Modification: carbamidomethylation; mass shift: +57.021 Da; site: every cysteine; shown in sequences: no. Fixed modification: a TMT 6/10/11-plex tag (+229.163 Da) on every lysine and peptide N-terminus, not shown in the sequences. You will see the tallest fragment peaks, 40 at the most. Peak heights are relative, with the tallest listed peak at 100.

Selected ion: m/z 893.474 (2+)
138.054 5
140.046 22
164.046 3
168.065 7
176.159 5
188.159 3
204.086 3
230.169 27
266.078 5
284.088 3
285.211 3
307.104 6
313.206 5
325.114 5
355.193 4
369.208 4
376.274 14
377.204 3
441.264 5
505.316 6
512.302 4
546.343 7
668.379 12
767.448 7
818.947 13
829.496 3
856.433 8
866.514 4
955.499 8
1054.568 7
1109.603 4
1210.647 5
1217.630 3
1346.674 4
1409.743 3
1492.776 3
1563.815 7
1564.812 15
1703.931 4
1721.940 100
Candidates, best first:
1) M(ox)QATNEVVYEK - 99%
PTMs: oxidation on M1; Elemental formula: C72[13C]8H130N16[15N]2O25S; Theoretical neutral mass: 1784.9384 Da; Intensity explained: 35%; Bonds covered: 8 of 10; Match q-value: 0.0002; Organism: Nematostella vectensis; Neutral mass: 1784.933 Da; Order not fixed by the main ion series: Q2-A3, N5-E6
Peak identities: 230.169 [cleaved tag] | 376.274 [y1] | 668.379 [y3] | 955.499 [b7-CH4SO] | 856.433 [b6-CH4SO] | 1054.568 [b8-CH4SO] | 767.448 [y4] | 505.316 [y2] | 441.264 [b2-CH4SO] | 1210.647 [y8] | 866.514 [y5] | 1346.674 [b10-CH4SO] | 1109.603 [y7] | 512.302 [b3-CH4SO] | 377.204 [b1] | 1217.630 [b9-CH4SO] | 1409.743 [y10]

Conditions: In terms of species, the sample is from Nematostella vectensis. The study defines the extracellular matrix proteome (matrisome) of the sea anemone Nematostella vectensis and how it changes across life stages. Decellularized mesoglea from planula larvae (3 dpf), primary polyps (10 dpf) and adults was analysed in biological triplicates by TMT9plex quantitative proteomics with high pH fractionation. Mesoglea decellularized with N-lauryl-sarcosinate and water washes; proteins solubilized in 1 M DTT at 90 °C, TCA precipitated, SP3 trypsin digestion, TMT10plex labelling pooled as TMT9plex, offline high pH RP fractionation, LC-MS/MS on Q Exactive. Conditions of this sample: material: decellularized mesoglea (extracellular matrix). Proteolysis: trypsin. Note that the instrument was Q Exactive.